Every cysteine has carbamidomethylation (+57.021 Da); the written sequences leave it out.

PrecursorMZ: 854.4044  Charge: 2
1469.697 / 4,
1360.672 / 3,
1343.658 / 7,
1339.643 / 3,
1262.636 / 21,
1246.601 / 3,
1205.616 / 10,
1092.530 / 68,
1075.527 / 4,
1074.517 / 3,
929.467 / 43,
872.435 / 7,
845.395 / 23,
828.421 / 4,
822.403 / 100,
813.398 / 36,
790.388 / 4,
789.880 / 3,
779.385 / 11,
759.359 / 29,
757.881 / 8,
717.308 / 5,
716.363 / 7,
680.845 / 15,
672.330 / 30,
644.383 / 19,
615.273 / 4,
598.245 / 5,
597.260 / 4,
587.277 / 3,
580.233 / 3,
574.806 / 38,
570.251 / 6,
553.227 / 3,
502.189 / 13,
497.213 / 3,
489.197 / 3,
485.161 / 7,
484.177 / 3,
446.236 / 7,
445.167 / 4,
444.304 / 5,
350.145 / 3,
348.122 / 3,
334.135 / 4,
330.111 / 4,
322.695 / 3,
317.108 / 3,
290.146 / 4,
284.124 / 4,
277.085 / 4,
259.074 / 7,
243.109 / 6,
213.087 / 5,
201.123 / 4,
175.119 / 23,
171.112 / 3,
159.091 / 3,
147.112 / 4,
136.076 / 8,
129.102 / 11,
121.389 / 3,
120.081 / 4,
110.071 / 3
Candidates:
- EM[+15.9949]APDFELDAELRR (99%)
Modified residues: oxidation on M2 | Chemical formula: C72H114N20O26S | Calculated monoisotopic mass: 1706.7934 Da | Precursor error: +0.5 ppm | Bonds covered: 7 of 13 | Protein: Titin (TTN, Q8WZ42) | Precursor neutral mass: 1706.794 Da | Residues the ladder does not order: P4-D5, F6-D9, A10-E11, L12-R13
Annotation: [(120.081, "imm. F"), (175.119, "y1"), (213.087, "b2-CH4SO"), (259.074, "b2-H2O"), (277.085, "b2"), (284.124, "b3-CH4SO"), (330.111, "b3-H2O"), (348.122, "b3"), (444.304, "y3"), (489.197, "internal-PDFE"), (574.806, "y9²⁺"), (644.383, "y5"), (672.330, "y11-NH3²⁺"), (680.845, "y11²⁺"), (716.363, "y12²⁺"), (717.308, "internal-PDFELD"), (757.881, "y13-CH4SO²⁺"), (789.880, "y13²⁺"), (790.388, "y13²⁺ isotope"), (822.403, "prec-CH4SO²⁺"), (845.395, "prec-H2O²⁺"), (1246.601, "y10-NH3"), (1343.658, "y11-NH3"), (1360.672, "y11"), (1469.697, "b13-CH4SO")]

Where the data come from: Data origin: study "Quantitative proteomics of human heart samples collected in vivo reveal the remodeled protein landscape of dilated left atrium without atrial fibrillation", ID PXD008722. The sample was taken from Homo sapiens. Conditions of this sample: material: right atrium biopsy; clinical group: mitral valve regurgitation; fraction: 10. The protease used was trypsin. Fragmentation by HCD; spectra measured on Q Exactive.